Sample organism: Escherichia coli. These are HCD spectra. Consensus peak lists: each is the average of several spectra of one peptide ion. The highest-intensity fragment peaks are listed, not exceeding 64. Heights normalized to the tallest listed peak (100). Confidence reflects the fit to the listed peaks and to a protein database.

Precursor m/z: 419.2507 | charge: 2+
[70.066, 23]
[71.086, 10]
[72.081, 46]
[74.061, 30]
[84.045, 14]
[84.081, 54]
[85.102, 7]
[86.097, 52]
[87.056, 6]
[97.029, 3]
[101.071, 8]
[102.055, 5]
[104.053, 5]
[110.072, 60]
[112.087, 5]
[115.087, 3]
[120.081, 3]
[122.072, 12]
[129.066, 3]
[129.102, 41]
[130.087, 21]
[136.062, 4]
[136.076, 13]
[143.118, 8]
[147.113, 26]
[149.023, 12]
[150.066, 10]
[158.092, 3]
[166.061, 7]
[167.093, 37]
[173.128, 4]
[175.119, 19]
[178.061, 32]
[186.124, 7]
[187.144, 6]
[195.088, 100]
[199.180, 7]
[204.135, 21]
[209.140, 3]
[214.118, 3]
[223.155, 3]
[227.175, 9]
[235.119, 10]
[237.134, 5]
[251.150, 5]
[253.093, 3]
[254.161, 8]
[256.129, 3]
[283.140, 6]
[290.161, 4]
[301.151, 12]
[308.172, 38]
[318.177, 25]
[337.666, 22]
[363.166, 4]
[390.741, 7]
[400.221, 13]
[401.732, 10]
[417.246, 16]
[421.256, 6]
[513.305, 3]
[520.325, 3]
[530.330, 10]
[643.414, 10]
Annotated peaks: 147.11 y1+, 204.14 y2+, 318.18 y3+, 417.25 y4+, 530.33 y5+, 643.41 y6+, 390.74 y7++, 195.09 b2+, 308.17 b3+, 421.26 b4+, 520.33 b5+, 129.10 y1-H2O+, 130.09 y1-NH3+, 186.12 y2-H2O+, 301.15 y3-NH3+, 400.22 y4-NH3+, 513.31 y5-NH3+, 290.16 b3-H2O+, 167.09 a2+, 199.18 internal LI-CO, 214.12 internal VN, 223.16 internal HL-CO, 227.18 internal LI, 251.15 internal HL, 72.08 immonium V, 84.08 immonium K-NH3, 86.10 immonium L/I, 87.06 immonium N, 110.07 immonium H
Top hit: GHLIVNGK
ID confidence: almost certain
Elemental formula: C37H64N12O10
Monoisotopic mass: 836.4868 Da
Cleavages seen: 7 of 7
Protein: Glyceraldehyde-3-phosphate dehydrogenase A (gapA, P0A9B2)
Residues: 63-70
Species: Escherichia coli
Residues the ladder does not order: none